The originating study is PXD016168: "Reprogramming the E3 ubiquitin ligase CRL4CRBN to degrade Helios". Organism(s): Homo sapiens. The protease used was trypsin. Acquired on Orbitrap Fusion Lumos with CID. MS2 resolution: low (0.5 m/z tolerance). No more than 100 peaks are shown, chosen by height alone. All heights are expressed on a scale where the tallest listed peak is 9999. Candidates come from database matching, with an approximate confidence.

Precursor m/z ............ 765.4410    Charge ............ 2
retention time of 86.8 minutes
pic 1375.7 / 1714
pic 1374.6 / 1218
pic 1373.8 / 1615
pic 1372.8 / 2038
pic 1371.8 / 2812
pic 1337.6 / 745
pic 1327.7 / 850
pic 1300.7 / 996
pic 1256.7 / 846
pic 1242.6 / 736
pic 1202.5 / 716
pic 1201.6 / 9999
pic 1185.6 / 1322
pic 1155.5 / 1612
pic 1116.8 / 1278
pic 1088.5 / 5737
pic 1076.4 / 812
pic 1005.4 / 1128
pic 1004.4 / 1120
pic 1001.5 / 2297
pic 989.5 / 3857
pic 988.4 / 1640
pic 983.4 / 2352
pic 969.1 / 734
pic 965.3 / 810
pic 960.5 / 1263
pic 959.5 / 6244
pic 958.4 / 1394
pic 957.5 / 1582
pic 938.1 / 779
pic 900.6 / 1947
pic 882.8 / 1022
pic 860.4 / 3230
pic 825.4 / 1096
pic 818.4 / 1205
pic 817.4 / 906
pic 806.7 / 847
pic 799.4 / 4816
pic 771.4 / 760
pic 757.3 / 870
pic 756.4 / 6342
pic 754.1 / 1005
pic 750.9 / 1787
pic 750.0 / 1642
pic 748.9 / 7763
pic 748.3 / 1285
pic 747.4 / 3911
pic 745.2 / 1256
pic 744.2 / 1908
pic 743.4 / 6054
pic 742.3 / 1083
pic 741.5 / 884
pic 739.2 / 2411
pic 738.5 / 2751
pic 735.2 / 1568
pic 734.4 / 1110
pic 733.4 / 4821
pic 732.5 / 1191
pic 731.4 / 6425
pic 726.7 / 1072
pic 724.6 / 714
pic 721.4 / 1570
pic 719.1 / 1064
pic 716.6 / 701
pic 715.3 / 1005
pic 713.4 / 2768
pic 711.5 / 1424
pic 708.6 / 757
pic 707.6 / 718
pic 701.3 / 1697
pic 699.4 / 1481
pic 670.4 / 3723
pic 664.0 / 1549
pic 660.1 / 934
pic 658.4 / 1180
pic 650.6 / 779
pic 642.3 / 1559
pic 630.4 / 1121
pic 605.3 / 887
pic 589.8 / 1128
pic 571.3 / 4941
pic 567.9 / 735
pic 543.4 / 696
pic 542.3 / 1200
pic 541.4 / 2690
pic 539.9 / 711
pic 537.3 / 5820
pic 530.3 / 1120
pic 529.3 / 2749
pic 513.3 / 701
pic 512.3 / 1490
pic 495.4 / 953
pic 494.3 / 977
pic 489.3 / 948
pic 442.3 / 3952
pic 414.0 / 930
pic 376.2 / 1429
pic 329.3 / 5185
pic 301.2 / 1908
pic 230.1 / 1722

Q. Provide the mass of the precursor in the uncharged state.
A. 1528.867 Da, obtained as 2 × (m/z − 1.00728).

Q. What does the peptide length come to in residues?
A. 12 amino acid residues.

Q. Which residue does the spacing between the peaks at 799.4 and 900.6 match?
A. The gap is 101.2, which matches threonine (T), residue mass 101.0.

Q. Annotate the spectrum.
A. y5 at 529.3, y6 +T at 630.4, y7 +T at 731.4, y8 +E at 860.4, y9 +V at 959.5, y10 +E at 1088.5, y11 +L at 1201.6, b1 +[TMT6plex]-V at 329.3, b2 +L at 442.3, b3 +E at 571.3, b4 +V at 670.4, b5 +E at 799.4, b6 +T at 900.6, b7 +T at 1001.5, b10 +PGS at 1242.6, y5-NH3 at 512.3, b7-H2O at 983.4, b11-H2O at 1337.6, a1 at 301.2, a4 at 642.3, a5 at 771.4, a11 at 1327.7, prec-H2O(2+) at 756.4, y5+i at 530.3, y7+i at 732.5, y9+i at 960.5, y11+i at 1202.5

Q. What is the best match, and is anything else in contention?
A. {"[TMT6plex]-VLEVETTPGSLR": "99%"}